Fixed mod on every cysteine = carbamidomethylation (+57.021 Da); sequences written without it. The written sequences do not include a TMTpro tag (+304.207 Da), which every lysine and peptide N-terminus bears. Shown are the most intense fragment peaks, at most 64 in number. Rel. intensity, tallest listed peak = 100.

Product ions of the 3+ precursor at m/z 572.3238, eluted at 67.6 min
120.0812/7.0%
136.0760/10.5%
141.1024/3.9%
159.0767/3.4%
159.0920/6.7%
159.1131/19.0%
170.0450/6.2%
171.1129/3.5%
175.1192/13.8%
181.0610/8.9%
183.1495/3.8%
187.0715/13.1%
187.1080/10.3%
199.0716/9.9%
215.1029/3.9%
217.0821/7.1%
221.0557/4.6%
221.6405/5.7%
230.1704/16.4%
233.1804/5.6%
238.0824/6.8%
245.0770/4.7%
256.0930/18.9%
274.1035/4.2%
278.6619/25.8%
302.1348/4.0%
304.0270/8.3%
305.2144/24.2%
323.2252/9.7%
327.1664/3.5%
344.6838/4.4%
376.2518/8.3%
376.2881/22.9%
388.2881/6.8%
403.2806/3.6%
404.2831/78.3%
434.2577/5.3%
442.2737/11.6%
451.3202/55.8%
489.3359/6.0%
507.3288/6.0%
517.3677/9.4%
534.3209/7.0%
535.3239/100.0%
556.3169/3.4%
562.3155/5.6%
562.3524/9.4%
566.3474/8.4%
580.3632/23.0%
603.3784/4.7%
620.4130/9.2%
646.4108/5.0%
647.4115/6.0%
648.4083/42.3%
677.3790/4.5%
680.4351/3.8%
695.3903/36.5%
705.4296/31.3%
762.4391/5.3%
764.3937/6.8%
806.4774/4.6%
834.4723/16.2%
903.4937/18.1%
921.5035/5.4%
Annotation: 535.3239 [b2] | 404.2831 [b1] | 451.3202 [y1] | 648.4083 [b3] | 695.3903 [y3] | 705.4296 [b4] | 305.2144 [whole tag] | 580.3632 [y2] | 376.2881 [a1] | 159.1131 [SV-28 internal] | 256.0930 [GES-18 internal] | 903.4937 [b6-18] | 834.4723 [b5] | 187.0715 [GE internal] | 187.1080 [SV internal] | 199.0716 [ES-18 internal] | 562.3524 [y2-18] | 620.4130 [a3] | 217.0821 [ES internal] | 507.3288 [a2] | 921.5035 [b6] | 245.0770 [DE internal] | 806.4774 [a5] | 677.3790 [y3-18] | 274.1035 [GES internal] | 302.1348 [SVD internal] | 215.1029 [VD internal] | 171.1129 [IG internal] | 159.0767 [GE-28 internal]
Best candidate: VMIGESVDEK
Probability correct: 99%
PTMs: only the fixed ones
Molecular formula: C62[13C]14H129N13[15N]4O24S
Error: +1.6 ppm
Intensity explained: 70%
Cleavages seen: 9 of 9
From protein: Carbamoyl-phosphate synthase [ammonia], mitochondrial (Cps1, P07756)
Location: 1282-1291
Observed mass: 1713.950 Da
Stretches of unproven order: none

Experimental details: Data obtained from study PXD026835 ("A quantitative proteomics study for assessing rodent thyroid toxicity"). The specimen is from Rattus norvegicus. Sample details: strain: Wistar (RjHan:WI), male; material: liver; fraction: 1. Proteolysis: trypsin. Instrument and fragmentation method: Q Exactive HF, HCD.